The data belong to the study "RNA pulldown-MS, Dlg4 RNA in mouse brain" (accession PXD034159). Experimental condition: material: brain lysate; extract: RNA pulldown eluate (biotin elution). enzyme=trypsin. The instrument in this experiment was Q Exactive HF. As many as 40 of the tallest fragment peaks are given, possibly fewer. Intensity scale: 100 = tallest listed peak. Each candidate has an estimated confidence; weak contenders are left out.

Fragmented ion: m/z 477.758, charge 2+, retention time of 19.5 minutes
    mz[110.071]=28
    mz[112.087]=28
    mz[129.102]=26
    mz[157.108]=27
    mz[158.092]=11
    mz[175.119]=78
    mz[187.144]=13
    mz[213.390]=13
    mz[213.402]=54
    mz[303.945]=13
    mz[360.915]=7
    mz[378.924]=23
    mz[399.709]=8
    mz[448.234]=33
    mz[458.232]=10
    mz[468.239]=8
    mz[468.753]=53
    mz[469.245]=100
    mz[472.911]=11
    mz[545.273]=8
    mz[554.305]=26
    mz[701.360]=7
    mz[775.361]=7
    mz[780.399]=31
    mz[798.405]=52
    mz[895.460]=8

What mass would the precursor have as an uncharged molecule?
953.501 Da, the result of (m/z minus 1.00728) times 2.

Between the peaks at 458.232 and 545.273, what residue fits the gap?
Gap: 87.041 | Match: serine (S) | Residue mass: 87.032

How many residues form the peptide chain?
It has 9 residues.

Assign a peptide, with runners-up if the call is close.
1. RPGVSGPER (prob. 99%)

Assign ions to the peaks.
112.087 imm. R-NH3, 157.108 y1-H2O, 158.092 y1-NH3, 175.119 y1, 399.709 y8++, 458.232 y4, 468.753 precursor-H2O++, 469.245 precursor-NH3++, 545.273 y5, 554.305 b6, 701.360 y7, 780.399 b8, 798.405 y8

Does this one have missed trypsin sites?
Zero.

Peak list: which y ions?
y1, y4, y5, y7 and y8.

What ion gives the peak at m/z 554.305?
m/z 554.305 is labelled b6, which refers to the first 6 residues (RPGVSG), charge 1+.